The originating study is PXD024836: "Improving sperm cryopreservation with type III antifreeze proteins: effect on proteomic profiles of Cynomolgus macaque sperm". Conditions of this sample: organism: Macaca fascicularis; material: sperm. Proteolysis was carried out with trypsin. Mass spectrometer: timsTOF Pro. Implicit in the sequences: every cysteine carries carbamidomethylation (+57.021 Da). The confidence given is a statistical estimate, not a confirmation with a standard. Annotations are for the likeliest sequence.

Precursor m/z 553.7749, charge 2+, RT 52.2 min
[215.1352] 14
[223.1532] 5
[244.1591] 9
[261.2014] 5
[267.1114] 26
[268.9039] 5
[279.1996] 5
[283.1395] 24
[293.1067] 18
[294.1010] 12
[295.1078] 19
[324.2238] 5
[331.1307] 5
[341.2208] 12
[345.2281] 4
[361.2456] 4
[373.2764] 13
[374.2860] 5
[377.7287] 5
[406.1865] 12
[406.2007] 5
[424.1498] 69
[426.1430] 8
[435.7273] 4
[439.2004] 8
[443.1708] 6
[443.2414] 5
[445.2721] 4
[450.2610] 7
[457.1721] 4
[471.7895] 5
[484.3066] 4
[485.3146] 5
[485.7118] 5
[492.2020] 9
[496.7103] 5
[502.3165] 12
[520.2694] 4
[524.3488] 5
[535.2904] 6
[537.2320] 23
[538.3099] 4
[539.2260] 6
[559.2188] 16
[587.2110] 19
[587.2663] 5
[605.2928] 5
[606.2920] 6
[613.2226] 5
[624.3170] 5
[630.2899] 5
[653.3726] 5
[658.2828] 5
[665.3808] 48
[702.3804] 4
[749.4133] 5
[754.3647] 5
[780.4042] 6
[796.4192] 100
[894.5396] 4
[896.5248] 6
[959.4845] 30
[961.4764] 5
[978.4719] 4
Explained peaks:
- y3 +LLK, 373.2764
- y4 +E, 502.3165
- y5 +Y, 665.3808
- y6 +M, 796.4192
- y7 +Y, 959.4845
- y4-H2O, 484.3066
- a2, 283.1395
- MYE internal, 424.1498
- MYEL internal, 537.2320
- YMYE internal, 587.2110
Best match: FYMYELLK (0.50); else FYMYEILK (0.50)
These differ only by I and L, which have the same mass.
Observed mass: 1105.535 Da